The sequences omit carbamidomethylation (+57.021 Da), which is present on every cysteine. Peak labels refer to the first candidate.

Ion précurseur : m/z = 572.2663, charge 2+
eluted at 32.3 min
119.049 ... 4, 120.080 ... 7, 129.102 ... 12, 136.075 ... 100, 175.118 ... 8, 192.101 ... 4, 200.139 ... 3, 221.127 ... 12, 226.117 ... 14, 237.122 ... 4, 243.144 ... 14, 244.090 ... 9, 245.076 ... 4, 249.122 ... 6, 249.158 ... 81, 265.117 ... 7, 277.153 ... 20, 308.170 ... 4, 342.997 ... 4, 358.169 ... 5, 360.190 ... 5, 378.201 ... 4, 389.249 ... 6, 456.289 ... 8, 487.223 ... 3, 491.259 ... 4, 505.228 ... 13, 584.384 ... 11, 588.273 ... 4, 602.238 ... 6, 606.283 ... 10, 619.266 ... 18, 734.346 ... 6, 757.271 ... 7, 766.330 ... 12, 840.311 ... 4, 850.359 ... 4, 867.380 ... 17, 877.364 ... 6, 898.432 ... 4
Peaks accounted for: imm F (120.080), imm Y (136.075), internal TF-CO (221.127), internal YT-CO (237.122), internal NK (243.144), y2-H2O (244.090), y2-NH3 (245.076), internal TF (249.122), a2 (249.158), internal YT (265.117), b2 (277.153), internal NKD (358.169), b3-H2O (360.190), b3 (378.201), internal TFNK (491.259), y4 (505.228), y5-NH3 (602.238), y5 (619.266), y6 (766.330), y7-NH3 (850.359), y7 (867.380)
Putative peptide: IYTFNKDQD
Estimated confidence: confident, 99%
Mods: none | Theoretical neutral mass: 1142.5244 Da | Matched intensity: 74% | Backbone bonds with an ion: 4 of 8 | Protein's organism: Homo sapiens | Order taken from the database: I1-Y2, K6-D9

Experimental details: The sample under study is from Homo sapiens. Peptide fragmentation: HCD.